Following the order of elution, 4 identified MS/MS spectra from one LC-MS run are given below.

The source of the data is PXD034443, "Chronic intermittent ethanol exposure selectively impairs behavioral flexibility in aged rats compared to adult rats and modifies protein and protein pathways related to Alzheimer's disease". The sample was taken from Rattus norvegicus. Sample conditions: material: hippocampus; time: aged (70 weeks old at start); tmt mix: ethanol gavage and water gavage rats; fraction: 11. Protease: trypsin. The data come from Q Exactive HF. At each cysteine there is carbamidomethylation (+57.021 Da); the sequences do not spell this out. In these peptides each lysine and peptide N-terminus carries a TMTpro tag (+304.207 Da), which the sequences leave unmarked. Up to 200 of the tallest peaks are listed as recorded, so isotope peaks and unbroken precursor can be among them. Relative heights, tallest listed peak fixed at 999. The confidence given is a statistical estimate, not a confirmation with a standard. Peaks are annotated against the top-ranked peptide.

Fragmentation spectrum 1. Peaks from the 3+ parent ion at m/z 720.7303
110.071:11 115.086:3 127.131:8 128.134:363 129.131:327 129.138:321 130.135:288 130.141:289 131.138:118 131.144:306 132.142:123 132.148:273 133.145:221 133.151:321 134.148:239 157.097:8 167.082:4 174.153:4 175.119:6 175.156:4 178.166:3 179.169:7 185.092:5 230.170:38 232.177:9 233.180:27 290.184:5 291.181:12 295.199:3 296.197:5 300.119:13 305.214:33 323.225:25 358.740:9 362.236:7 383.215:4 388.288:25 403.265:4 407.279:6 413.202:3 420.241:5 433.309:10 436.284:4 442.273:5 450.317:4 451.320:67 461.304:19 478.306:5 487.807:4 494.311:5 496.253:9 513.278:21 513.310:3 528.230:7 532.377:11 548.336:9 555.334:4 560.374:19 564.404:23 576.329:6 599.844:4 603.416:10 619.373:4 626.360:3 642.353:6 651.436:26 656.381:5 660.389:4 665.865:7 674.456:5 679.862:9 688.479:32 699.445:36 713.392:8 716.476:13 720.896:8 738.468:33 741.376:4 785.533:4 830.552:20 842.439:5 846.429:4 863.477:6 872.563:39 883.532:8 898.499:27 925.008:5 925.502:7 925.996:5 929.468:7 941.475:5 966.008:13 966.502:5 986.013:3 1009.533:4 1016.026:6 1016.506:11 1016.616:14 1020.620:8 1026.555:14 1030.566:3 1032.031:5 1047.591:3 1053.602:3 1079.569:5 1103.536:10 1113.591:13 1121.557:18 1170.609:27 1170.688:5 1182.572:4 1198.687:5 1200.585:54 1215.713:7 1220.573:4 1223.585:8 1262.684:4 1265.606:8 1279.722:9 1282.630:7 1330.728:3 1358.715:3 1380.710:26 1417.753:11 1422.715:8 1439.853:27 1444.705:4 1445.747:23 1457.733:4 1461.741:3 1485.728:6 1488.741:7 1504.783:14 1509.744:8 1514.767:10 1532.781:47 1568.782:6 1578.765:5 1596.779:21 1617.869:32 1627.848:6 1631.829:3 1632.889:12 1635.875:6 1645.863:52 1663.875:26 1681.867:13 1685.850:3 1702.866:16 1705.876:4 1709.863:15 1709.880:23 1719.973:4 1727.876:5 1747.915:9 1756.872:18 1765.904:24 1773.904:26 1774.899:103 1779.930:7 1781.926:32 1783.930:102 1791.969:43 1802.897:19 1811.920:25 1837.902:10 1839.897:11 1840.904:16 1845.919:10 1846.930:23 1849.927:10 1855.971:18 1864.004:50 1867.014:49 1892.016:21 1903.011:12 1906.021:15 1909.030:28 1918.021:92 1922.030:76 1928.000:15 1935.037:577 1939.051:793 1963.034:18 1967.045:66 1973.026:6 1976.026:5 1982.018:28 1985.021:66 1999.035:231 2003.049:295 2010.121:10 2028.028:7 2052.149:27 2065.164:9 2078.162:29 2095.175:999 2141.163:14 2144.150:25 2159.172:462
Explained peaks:
128.134	reporter ion
129.131	reporter ion
129.138	reporter ion
133.151	reporter ion
131.144	reporter ion
130.141	reporter ion
130.135	reporter ion
132.148	reporter ion
134.148	reporter ion
133.145	reporter ion
132.142	reporter ion
131.138	reporter ion
451.320	y1
1645.863	b13-CH4SO
1532.781	b12-CH4SO
699.445	b4-NH3
305.214	whole tag
738.468	y4
1781.926	y13-NH3
688.479	a4
898.499	y5
1380.710	y10-CH4SO
651.436	y3
1445.747	b11-CH4SO
564.404	y2
1596.779	b12
560.374	b3
461.304	b2
1709.863	b13
1026.555	y6
1113.591	y7
1681.867	y12-H2O
716.476	b4
532.377	a3
433.309	a2
358.740	b4++
883.532	b6-NH3
1509.744	b11
1422.715	b10
127.131	reporter ion
362.236	b1
1568.782	a12
1635.875	y12-CH4SO
1578.765	b12-H2O
1198.687	b9-CH4SO
442.273	b6-NH3++
1262.684	b9
1009.533	y6-NH3
1444.705	y10
846.429	b13-H2O++
1047.591	b7
1030.566	b7-NH3
1358.715	b10-CH4SO
Suggested sequence: GVVRPSM[Oxidation]SQCSSLK (0.90)

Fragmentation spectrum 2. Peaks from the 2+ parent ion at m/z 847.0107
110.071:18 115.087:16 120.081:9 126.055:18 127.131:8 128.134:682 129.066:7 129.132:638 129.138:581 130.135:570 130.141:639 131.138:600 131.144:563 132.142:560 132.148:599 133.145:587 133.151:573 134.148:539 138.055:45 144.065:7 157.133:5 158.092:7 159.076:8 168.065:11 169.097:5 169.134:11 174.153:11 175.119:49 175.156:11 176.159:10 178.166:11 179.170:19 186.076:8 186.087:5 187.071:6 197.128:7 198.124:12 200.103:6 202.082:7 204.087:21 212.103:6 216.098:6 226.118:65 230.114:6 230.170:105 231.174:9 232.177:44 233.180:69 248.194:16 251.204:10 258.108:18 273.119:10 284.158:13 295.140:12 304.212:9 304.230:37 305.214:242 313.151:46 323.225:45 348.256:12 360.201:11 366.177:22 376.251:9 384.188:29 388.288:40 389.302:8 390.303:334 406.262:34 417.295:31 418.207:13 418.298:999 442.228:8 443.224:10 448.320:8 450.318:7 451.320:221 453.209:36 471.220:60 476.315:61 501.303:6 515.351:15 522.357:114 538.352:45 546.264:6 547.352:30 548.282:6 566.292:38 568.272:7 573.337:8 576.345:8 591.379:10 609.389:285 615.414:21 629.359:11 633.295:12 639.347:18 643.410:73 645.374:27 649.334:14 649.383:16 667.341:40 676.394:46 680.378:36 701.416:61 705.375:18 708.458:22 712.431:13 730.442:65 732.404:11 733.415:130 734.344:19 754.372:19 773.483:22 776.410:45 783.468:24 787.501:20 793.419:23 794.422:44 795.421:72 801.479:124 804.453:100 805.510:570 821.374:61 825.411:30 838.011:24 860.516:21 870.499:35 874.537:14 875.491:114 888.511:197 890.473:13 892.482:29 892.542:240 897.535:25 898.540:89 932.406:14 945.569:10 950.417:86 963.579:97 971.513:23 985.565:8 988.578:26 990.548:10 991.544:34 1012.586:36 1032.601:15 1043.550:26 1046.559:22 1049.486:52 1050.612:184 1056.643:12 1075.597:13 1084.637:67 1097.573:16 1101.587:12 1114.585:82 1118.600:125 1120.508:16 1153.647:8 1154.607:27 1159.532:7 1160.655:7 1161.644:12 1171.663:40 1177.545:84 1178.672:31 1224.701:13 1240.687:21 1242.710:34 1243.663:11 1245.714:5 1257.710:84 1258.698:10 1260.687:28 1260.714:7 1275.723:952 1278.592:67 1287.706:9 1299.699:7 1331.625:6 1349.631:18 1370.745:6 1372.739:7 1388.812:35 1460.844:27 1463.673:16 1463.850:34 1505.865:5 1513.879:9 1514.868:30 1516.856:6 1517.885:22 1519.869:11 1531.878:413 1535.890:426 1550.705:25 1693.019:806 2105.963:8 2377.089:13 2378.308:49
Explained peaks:
418.298	b1
1275.723	y10
1693.019	precursor
128.134	reporter ion
130.141	reporter ion
129.132	reporter ion
131.138	reporter ion
132.148	reporter ion
133.145	reporter ion
129.138	reporter ion
133.151	reporter ion
130.135	reporter ion
805.510	y5
131.144	reporter ion
132.142	reporter ion
134.148	reporter ion
390.303	a1
609.389	y3
305.214	whole tag
892.542	y6
451.320	y1
888.511	b6
1050.612	y8
801.479	b5
522.357	y2
963.579	y7
1257.710	y10-H2O
643.410	b3
1084.637	b8
226.118	internal PQ
730.442	b4
471.220	internal PQSAS
313.151	internal PQS
1171.663	b9
870.499	b6-H2O
1242.710	b10
1178.672	y9
384.188	internal PQSA
838.011	precursor-H2O++
783.468	b5-H2O
773.483	a5
708.458	y4
860.516	a6
615.414	a3
787.501	y5-H2O
1032.601	y8-H2O
515.351	b2
874.537	y6-H2O
712.431	b4-H2O
284.158	internal SPV
1224.701	b10-H2O
1161.644	y9-NH3
1056.643	a8
198.124	internal PQ-CO
295.140	internal PQS-H2O
629.359	y10-H2O++
169.134	internal PV-CO
591.379	y3-H2O
945.569	y7-H2O
127.131	reporter ion
159.076	internal SA
1153.647	b9-H2O
985.565	b7
197.128	internal PV
1160.655	y9-H2O
568.272	internal PQSASP
216.098	internal QS
Suggested sequence: LPQSASPVSAK (0.99)
Likely also present: TCINPVYSK, charge 2, m/z 845.48; its peaks: y2 538.352, b2 566.292, y3 701.416, b4 793.419, b5 890.473, y5 897.535

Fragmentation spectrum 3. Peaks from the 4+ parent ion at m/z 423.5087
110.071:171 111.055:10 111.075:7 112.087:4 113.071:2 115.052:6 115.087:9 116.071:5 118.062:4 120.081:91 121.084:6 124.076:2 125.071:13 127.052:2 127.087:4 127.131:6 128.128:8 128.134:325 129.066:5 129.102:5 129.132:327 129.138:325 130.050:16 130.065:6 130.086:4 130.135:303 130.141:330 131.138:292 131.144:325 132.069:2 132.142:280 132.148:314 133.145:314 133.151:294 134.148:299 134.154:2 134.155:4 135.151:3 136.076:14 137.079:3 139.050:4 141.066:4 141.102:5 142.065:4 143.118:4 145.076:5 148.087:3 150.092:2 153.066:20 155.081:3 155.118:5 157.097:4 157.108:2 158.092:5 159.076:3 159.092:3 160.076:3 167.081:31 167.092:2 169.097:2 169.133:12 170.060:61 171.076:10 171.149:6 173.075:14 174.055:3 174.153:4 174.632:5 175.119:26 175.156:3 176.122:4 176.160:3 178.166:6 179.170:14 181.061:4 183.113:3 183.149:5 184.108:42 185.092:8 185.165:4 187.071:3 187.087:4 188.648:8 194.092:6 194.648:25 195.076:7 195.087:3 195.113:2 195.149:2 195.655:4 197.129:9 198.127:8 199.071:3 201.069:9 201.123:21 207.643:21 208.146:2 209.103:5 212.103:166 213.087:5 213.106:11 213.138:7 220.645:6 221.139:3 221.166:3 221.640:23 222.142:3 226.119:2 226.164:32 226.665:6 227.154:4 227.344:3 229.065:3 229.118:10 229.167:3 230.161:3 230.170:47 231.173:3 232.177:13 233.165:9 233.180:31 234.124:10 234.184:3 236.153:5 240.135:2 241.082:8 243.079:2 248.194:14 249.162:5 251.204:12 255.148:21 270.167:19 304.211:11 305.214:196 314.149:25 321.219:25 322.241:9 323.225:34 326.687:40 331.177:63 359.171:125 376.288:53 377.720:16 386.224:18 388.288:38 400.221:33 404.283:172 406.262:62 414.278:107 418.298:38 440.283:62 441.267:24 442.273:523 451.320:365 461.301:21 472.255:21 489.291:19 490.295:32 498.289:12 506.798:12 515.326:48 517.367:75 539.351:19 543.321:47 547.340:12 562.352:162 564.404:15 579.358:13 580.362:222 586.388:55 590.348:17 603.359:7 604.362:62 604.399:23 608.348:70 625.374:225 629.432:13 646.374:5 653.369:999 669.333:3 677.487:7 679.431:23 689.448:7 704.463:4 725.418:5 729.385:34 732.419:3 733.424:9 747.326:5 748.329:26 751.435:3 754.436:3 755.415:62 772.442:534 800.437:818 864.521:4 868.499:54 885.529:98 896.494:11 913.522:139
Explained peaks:
653.369	b3
800.437	b4
772.442	a4
442.273	b1
451.320	y1
130.141	reporter ion
129.132	reporter ion
129.138	reporter ion
131.144	reporter ion
128.134	reporter ion
132.148	reporter ion
133.145	reporter ion
130.135	reporter ion
134.148	reporter ion
133.151	reporter ion
131.138	reporter ion
132.142	reporter ion
625.374	y8++
580.362	y2
305.214	whole tag
110.071	imm(H)
212.103	internal PN
562.352	y2-H2O
913.522	b5
359.171	internal PNF
414.278	a1
885.529	a5
120.081	imm(F)
184.108	internal PN-CO
226.164	y1++
679.431	y3
221.640	b1++
472.255	internal PNFL
201.123	internal VE-CO
270.167	b2++
498.289	b6-NH3++
506.798	b6++
213.106	internal PN isotope
896.494	b5-NH3
229.118	internal VE
128.128	reporter ion
111.075	imm(H) isotope
127.131	reporter ion
226.665	y1++ isotope
121.084	imm(F) isotope
134.155	reporter ion
135.151	reporter ion
222.142	b1++ isotope
134.154	reporter ion
Suggested sequence: HPNFLVVEK (0.99)

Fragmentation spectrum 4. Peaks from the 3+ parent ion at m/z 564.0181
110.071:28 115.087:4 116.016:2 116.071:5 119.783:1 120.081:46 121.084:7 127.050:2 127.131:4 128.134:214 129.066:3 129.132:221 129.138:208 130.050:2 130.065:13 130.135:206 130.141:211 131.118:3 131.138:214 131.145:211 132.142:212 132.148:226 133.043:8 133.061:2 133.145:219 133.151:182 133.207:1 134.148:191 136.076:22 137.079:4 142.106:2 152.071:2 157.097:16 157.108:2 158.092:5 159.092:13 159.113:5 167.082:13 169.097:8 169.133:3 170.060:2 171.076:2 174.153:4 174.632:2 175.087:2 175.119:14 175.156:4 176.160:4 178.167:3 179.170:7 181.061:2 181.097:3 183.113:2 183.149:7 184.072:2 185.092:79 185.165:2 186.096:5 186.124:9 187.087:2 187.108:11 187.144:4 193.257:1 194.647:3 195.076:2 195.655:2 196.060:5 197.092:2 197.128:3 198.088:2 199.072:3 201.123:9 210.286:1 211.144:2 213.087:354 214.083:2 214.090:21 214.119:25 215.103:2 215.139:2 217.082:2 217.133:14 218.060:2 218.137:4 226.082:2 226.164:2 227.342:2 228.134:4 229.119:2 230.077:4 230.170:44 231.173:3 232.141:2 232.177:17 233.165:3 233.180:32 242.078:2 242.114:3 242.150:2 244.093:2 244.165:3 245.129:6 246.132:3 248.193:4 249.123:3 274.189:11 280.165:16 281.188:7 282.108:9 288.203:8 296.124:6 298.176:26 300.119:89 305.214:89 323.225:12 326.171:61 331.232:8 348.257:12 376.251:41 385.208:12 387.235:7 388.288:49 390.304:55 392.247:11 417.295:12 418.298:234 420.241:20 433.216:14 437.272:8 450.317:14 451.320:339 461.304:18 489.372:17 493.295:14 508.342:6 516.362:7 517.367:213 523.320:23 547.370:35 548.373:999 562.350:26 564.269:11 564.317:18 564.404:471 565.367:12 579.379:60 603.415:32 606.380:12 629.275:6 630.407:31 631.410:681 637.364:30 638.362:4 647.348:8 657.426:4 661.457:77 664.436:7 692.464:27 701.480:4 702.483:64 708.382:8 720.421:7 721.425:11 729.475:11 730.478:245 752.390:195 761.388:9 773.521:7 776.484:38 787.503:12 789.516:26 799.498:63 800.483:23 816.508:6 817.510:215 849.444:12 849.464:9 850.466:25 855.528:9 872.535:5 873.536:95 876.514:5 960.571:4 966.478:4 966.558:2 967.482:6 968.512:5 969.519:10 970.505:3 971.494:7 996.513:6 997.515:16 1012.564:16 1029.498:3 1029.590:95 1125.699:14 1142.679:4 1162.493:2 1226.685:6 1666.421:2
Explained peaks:
548.373	y2
631.410	b3
213.087	internal PD
451.320	y1
730.478	b4
418.298	b1
132.148	reporter ion
129.132	reporter ion
133.145	reporter ion
817.510	b5
131.138	reporter ion
128.134	reporter ion
517.367	b2
132.142	reporter ion
130.141	reporter ion
131.145	reporter ion
129.138	reporter ion
130.135	reporter ion
134.148	reporter ion
133.151	reporter ion
873.536	y5
1029.590	b7
300.119	internal SPD
305.214	whole tag
185.092	internal SP
661.457	y3
702.483	a4
799.498	b5-H2O
326.171	internal PDL
390.304	a1
776.484	y4
603.415	a3
789.516	a5
214.119	internal VN
800.483	b5-NH3
214.090	internal PD isotope
489.372	a2
157.097	internal SP-CO
1012.564	b7-NH3
167.082	internal SP-H2O
187.108	internal VS
186.124	internal VN-CO
282.108	internal SPD-H2O
201.123	internal DL-CO
855.528	y5-H2O
331.232	y3++
169.097	internal VS-H2O
437.272	y5++
183.149	internal LP-CO
186.096	internal SP isotope
159.113	internal VS-CO
960.571	y6
127.131	reporter ion
1142.679	b8
211.144	internal LP
226.164	y1++
229.119	internal DL
Suggested sequence: LVNVSPDLPK (0.99)
Likely also present: AFNDPFIQK, charge 3, m/z 563.33; its peaks: b2 523.320, y2 579.379, b3 637.364, y3 692.464, b4 752.390, b5 849.444, b6 996.513